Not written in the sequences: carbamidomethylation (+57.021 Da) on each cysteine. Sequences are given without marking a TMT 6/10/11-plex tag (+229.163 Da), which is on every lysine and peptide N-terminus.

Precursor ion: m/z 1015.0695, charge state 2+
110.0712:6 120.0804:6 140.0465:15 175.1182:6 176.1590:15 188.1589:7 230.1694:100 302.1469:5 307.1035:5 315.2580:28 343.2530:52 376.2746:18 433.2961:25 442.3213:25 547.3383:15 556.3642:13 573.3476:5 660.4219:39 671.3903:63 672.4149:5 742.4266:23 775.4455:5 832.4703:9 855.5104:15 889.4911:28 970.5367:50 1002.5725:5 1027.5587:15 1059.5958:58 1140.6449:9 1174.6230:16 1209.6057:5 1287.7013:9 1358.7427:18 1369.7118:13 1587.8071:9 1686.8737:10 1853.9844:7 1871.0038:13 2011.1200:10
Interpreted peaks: y1 = 376.27, y2 = 433.30, y3 = 547.34, y4 = 660.42, y5 = 775.45, y6 = 832.47, y7 = 889.49, y8 = 1002.57, y9 = 1059.60, y10 = 1174.62, y11 = 1287.70, y12 = 1358.74, y14 = 1587.81, y15 = 1686.87, b1 = 343.25, b2 = 442.32, b3 = 556.36, b4 = 671.39, b5 = 742.43, b6 = 855.51, b7 = 970.54, b8 = 1027.56, b9 = 1140.64, b12 = 1369.71, a1 = 315.26, whole tag = 230.17
Best match: IVNDALDGLGGDLNGK (high)
Modifications: only the fixed ones
Molecular formula: C82[13C]8H151N21[15N]2O29
Monoisotopic mass: 2028.1257 Da
Bond coverage: 15 of 15
Source protein: Mitochondrial creatine kinase (NEMVEDRAFT_v1g88035, A7RNR3)
Protein's organism: Nematostella vectensis
Measured neutral mass: 2028.124 Da
Residues whose order the peaks leave open: none

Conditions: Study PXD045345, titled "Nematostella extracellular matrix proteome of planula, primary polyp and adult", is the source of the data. Sample species: Nematostella vectensis. The digest was prepared with trypsin. Which instrument? Q Exactive.